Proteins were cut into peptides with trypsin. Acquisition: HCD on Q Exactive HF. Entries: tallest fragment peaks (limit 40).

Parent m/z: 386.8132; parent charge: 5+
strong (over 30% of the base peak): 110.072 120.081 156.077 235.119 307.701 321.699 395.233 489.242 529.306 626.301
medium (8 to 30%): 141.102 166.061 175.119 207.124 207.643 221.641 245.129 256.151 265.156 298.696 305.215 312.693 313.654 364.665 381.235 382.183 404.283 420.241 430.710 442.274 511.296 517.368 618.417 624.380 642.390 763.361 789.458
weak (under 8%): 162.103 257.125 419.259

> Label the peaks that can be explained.
110.07	immonium H
120.08	immonium F
175.12	y1
207.12	internal PH-28
221.64	b1^2+
235.12	internal PH
245.13	internal FP
256.15	b2-18^2+
265.16	b2^2+
305.22	intact tag
312.69	b3-18^2+
313.65	y5^2+
321.70	b3^2+
382.18	y6^2+
395.23	b4^2+
430.71	y7^2+
442.27	b1
489.24	y4
511.30	b2-18
529.31	b2
624.38	b3-18
626.30	y5
642.39	b3
763.36	y6
789.46	b4

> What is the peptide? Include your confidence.
[TMTpro]-HSIFPALPHHGQER
Certainty: 0.99
Other candidates: -

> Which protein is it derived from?
E3 ubiquitin-protein ligase HECW1 (HECW1, Q76N89), residues 238 to 251.